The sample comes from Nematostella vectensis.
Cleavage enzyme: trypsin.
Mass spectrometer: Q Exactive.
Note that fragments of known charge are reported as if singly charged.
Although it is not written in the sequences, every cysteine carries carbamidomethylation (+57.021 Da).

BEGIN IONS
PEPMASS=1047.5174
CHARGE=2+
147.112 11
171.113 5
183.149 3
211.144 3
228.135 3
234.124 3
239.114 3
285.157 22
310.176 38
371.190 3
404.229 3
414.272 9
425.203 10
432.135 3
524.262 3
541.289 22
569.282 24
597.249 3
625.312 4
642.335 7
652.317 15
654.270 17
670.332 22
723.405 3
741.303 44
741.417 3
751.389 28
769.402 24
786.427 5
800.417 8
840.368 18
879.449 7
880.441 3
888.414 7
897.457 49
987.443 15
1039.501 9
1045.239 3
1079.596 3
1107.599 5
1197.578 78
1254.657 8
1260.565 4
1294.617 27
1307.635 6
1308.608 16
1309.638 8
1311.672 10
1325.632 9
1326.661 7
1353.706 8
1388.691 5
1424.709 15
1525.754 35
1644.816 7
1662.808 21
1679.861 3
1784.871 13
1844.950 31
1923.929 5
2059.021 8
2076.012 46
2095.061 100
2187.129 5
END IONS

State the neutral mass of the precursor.
The calculation (m/z − 1.00728) × 2 returns 2093.020 Da.

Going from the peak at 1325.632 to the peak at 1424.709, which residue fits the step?
The gap amounts to 99.077; the matching residue is valine (V) at residue mass 99.068.

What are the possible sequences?
GINFHTVQPLFVSGGDDYK
Confidence: confident

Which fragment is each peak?
1197.578 [y11], 897.457 [b8], 741.303 [y7], 310.176 [y2], 1525.754 [y14], 751.389 [b7-H2O], 769.402 [b7], 569.282 [b5], 541.289 [a5], 285.157 [b3], 670.332 [b6], 1662.808 [y15], 840.368 [y8], 654.270 [y6], 1308.608 [y12-NH3], 987.443 [y9], 1424.709 [y13], 652.317 [b6-H2O], 1784.871 [b17], 147.112 [y1], 425.203 [y3], 1325.632 [y12], 1254.657 [b11], 1644.816 [y15-H2O], 879.449 [b8-H2O], 642.335 [a6], 1307.635 [y12-H2O], 171.113 [b2], 1107.599 [b10], 1923.929 [y17], 597.249 [y5], 228.135 [IN internal], 183.149 [PL-CO internal], 239.114 [HT internal], 211.144 [PL internal], 1079.596 [a10], 880.441 [b8-NH3]

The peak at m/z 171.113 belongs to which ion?
What appears at m/z 171.113 is b2, namely the first 2 residues (GI), charge 1+.